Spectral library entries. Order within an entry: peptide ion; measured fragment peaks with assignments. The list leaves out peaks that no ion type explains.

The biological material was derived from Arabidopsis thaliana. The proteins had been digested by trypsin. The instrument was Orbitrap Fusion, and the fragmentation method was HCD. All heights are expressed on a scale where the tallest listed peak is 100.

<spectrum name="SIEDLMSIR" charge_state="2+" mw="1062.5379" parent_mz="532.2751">
<mz_array>84.045 86.097 102.056 173.131 175.121 201.126 243.136 245.079 288.206 358.164 375.241 445.200 506.283 619.369 734.399 845.436 863.444</mz_array>
<intensity_array>4 39 5 100 9 19 3 4 3 4 9 3 15 19 24 7 70</intensity_array>
<ion>"Imm-E-H2O" "Imm-L/I" "Imm-E" "a2" "y1" "b2" "internal IE" "internal ED" "y2" "internal IED" "y3" "b4" "y4" "y5" "y6" "y7-H2O" "y7"</ion>
</spectrum>
Match confidence: confident